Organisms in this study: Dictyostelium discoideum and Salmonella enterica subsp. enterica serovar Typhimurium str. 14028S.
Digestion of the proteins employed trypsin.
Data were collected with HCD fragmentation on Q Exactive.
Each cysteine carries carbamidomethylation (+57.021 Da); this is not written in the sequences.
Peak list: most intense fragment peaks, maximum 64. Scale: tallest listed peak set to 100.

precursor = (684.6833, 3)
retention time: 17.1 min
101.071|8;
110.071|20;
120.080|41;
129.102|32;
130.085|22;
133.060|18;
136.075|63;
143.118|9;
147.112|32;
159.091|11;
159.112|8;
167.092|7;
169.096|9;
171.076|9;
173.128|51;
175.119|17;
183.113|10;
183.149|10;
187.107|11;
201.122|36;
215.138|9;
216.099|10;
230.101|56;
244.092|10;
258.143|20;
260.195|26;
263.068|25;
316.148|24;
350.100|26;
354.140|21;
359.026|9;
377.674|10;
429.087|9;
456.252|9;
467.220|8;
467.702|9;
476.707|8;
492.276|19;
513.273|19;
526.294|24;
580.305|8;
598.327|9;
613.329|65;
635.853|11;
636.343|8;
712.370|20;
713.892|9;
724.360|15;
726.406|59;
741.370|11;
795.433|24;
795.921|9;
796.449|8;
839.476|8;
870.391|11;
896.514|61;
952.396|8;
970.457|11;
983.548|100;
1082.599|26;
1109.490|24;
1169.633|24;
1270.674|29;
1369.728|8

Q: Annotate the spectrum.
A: 147.112 y1 | 260.195 y2 | 526.294 y4 | 613.329 y5 | 726.406 y6 | 896.514 y8 | 983.548 y9 | 492.276 y9++ | 1082.599 y10 | 1169.633 y11 | 1270.674 y12 | 635.853 y12++ | 713.892 y14++ | 795.433 y15++ | 201.122 b2 | 316.148 b3 | 129.102 y1-H2O | 130.085 y1-NH3 | 183.113 b2-H2O | 952.396 b9-H2O | 173.128 a2 | 159.112 internal SV-CO | 169.096 internal SV-H2O | 187.107 internal SV | 258.143 internal GVT | 263.068 internal DM[Oxidation] | 350.100 internal SDM[Oxidation] | 354.140 internal SHE | 467.220 internal LSHE | 110.071 H immonium | 136.075 Y immonium

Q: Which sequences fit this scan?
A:
* ISDM[Oxidation]YGVTSVSGILSHELK - 99%

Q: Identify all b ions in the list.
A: b2 and b3.

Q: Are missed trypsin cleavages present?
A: Missed cleavages: none.

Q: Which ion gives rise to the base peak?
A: The signal at m/z 983.548 is annotated y9: the last 9 residues (SGILSHELK), charge 1+.

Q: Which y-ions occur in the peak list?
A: y1, y2, y4, y5, y6, y8, y9, y10, y11, y12, y14 and y15.